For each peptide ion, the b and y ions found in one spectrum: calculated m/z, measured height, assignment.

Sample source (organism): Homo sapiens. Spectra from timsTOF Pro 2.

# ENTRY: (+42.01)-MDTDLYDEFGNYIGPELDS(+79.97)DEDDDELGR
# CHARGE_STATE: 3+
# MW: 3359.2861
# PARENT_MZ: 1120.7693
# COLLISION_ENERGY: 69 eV
   ProductMz          int   assignment
     505.160          100           b4
     618.244           92           b5
     390.133           48           b3
     871.325           48        y15^2
     781.307           46           b6
     842.815           44        y14^2
     345.224           43           y3
     589.294           43           y5
     819.348           41           y7
    1063.417           40           y9
     474.267           38           y4
     704.321           35           y6
     927.867           33        y16^2
     232.140           31           y2
     289.085           24           b2
    1009.399           24        y17^2
    1372.032           23        y23^2
     948.391           23           y8
     794.288           22        y13^2
    1506.573           20          b12
    1025.377           19           b8
    1168.466           19        y20^2
    1066.421           16        y18^2
    1345.443           16          y11
     729.767           16        y12^2
     174.058           15           b1
     673.225           15        y11^2
    1172.445           14           b9
    1290.500           12        y22^2
     410.178           11         y7^2
    1230.416           11          y10
     896.334           10           b7
    1094.931           10        y19^2
    1428.574            9        y24^2
    1684.622            9          y14
    1232.987            8        y21^2
    1741.644            8          y15
    1343.510            8          b11
    1458.527            5          y12
    1854.728            4          y16
    1229.467            3          b10
    1587.569            3          y13
    1536.611            2        y26^2
    1619.657            2          b13
//

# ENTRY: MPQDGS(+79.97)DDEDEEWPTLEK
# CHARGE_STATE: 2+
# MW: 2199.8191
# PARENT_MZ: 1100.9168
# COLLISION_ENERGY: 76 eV
   ProductMz          int   assignment
     587.340          100           y5
     773.419           48           y6
     472.186           32           b4
     276.155           32           y2
     389.239           31           y3
    1031.504           30           y8
     902.462           28           y7
    1170.329           24          b10
     357.159           24           b3
     490.287           24           y4
    1428.414           21          b12
    1505.628           19          y12
    1614.494           18          b13
    1275.574           18          y10
     529.208           17           b5
     811.233           16           b7
     926.260           16           b8
    1146.531           15           y9
    1390.601           13          y11
    1844.675           13          y15
    1729.648            4          y14
    1812.594            4          b15
//

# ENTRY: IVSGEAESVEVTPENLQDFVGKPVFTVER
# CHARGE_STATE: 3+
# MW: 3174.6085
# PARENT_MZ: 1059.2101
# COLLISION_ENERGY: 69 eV
   ProductMz          int   assignment
     651.346          100           y5
    1032.584          100           y9
     557.293           92           b6
     847.467           88           y7
     486.256           58           b5
     403.230           55           y3
    1152.597           55        y20^2
    1310.169           49        y23^2
     872.436           45           b9
    1038.542           43        y18^2
    1202.131           43        y21^2
     300.192           39           b3
     988.018           38        y17^2
     686.336           36           b7
     504.278           34           y4
     516.795           31         y9^2
    1245.647           31        y22^2
     304.162           30           y2
    1201.595           30          b12
    1345.687           30        y24^2
     357.213           29           b4
    1088.076           29        y19^2
    1278.720           29          y11
     975.562           28           y8
    1531.770           28        y28^2
     697.377           27        y12^2
     773.368           27           b8
     213.160           27           b2
     566.330           26        y10^2
     874.970           26        y15^2
    1782.876           24          b17
     761.407           23        y13^2
     939.491           23        y16^2
     817.949           22        y14^2
     750.414           21           y6
    1131.652           20          y10
    1410.208           20        y25^2
    1001.479           20          b10
    1336.676           19        b25^2
    1975.028           19          y17
     639.864           18        y11^2
    1482.235           17        y27^2
    1100.547           15          b11
    1438.719           15        y26^2
    1393.747           14          y12
    1634.890           12          y14
    1521.806           12          y13
    1877.976            9          y16
    1748.933            4          y15
//

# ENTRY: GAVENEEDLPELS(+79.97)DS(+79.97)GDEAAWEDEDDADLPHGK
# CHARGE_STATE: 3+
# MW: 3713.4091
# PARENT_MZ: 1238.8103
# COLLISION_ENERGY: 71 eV
   ProductMz          int   assignment
     471.220          100           b5
     844.332           87           b8
     438.246           73           y4
     729.305           68           b7
     957.416           66           b9
     737.394           63           y7
     799.342           63        y14^2
    1379.507           63        y24^2
     341.193           62           y3
     606.262           57        y11^2
    1493.563           57        y26^2
     551.330           55           y5
     600.262           53           b6
     670.784           53        y12^2
     852.421           52           y8
    1211.517           50          y11
     357.177           50           b4
    1096.491           44          y10
     228.134           43           b3
     834.860           42        y15^2
    1436.050           41        y25^2
     484.228           40         y9^2
     666.357           40           y6
    1526.639           36          y13
     899.382           35        y16^2
     763.823           33        y13^2
    1340.560           33          y12
     967.448           32           y9
    1745.619           28          b15
    1209.918           27        y21^2
    1668.714           24          y15
    1296.595           21          b12
    1183.511           19          b11
    1797.756           19          y16
    1266.460            8        y22^2
    1597.677            8          y14
    1917.667            8          b17
//

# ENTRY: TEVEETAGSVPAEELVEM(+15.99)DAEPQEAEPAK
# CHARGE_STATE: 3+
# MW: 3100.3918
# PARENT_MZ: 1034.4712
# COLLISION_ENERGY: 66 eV
   ProductMz          int   assignment
     869.436          100           y8
     315.203           71           y3
     588.251           55           b5
     459.209           40           b4
    1003.458           39          b10
     231.098           37           b2
     760.336           35           b7
     330.166           35           b3
    1049.978           29        y19^2
     998.479           27           y9
     515.282           24           y5
     644.325           24           y6
    1171.539           23        y22^2
    1184.543           22          y11
     386.695           20         y7^2
     730.814           20        y13^2
     780.348           20        y14^2
     444.245           20           y4
     218.150           19           y2
     901.412           19        y16^2
    1386.624           19        y26^2
    1100.511           18          b11
     817.357           17           b8
    1069.516           16          y10
    1171.548           16          b12
    1331.578           16          y12
    1460.621           16          y13
    1257.581           16        y24^2
    1099.512           16        y20^2
     435.222           15         y8^2
    1300.590           15          b13
     689.299           15           b6
    1559.689           14          y14
     666.293           14        y12^2
     904.389           14           b9
    1542.717           13          b15
    1322.103           13        y25^2
    1143.028           12        y21^2
    1207.057           12        y23^2
     772.384           11           y7
    1770.828           10          b17
     836.890           10        y15^2
    1429.633           10          b14
    1641.785            6          b16
    1917.863            5          b18
    1672.773            3          y15
//

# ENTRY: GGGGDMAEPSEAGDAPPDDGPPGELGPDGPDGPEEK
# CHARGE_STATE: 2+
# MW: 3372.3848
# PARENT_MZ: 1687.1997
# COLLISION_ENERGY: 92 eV
   ProductMz          int   assignment
     559.272          100           y5
     546.198           87           b7
     276.155           62           y2
     772.293           58           b9
     771.352           54           y7
    1396.623           53          y14
     988.368           52          b11
    1231.453           49          b14
    1040.453           48          y10
     675.240           46           b8
    1493.675           44          y15
    1302.490           43          b15
    1097.475           42          y11
     475.161           40           b6
     859.325           31          b10
     828.373           25           y8
    1877.804           22          y19
    1783.671           12          b20
    1059.405            9          b12
//